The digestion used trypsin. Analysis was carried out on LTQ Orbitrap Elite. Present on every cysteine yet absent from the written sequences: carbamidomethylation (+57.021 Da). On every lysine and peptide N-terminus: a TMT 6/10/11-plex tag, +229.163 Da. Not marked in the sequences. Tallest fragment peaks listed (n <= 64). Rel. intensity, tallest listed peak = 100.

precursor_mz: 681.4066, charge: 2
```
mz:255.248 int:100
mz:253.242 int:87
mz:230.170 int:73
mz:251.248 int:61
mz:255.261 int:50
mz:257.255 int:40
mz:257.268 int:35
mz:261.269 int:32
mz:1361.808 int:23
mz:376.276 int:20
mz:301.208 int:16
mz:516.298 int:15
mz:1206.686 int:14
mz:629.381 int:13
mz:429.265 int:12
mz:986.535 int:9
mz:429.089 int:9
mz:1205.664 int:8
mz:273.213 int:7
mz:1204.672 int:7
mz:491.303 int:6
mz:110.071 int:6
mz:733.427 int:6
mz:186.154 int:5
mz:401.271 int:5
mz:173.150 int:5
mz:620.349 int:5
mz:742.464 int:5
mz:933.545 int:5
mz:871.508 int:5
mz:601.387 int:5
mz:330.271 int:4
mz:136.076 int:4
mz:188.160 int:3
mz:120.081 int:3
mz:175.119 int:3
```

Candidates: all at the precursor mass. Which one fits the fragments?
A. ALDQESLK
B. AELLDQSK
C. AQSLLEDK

Best fit: C

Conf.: confident
Peaks accounted for: whole tag 230.170; a1 273.213; b1 301.208; y1 376.276; a2 401.271; b2 429.265; y2 491.303; b3 516.298; a4 601.387; y3 620.349; b4 629.381; y4 733.427; b5 742.464; b6 871.508; y6 933.545; b7 986.535; precursor 1361.808